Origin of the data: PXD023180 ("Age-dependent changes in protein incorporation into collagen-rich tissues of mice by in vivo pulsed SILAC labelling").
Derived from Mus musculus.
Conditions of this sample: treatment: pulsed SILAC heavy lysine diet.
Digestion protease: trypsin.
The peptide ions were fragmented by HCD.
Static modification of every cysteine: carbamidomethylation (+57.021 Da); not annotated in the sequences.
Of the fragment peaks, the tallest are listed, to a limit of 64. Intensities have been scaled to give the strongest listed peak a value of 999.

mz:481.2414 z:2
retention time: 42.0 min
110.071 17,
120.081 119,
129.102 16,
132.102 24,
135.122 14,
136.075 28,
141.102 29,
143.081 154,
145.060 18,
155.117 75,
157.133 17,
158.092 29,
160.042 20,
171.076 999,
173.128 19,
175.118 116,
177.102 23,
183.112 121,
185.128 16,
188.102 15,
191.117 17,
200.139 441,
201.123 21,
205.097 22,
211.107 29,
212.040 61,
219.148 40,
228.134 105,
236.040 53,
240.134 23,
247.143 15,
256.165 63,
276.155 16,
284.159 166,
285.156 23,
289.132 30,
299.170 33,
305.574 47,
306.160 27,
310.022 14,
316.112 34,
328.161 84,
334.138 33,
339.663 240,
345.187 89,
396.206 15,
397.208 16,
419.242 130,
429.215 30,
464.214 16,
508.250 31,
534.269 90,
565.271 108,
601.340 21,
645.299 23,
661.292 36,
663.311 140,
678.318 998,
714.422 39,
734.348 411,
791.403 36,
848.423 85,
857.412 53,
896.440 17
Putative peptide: NLAEDIMR
ID confidence: 99%
Mods: none | Formula: C39H68N12O14S | Monoisotopic mass: 960.4699 Da | Bond coverage: 6 of 7 | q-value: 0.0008 | Observed mass: 960.468 Da | Peptide ends: one end was not made by the enzyme | Residues whose order the peaks leave open: N1-L2
Fragment annotation: {"a2": 200.139, "y6": 734.348, "y5": 663.311, "y3": 419.242, "y1": 175.118, "b2": 228.134, "y4": 534.269, "int. AED": 316.112, "b3": 299.170, "y2-NH3": 289.132, "b2-NH3": 211.107, "y1-NH3": 158.092, "y2": 306.160, "y5-H2O": 645.299}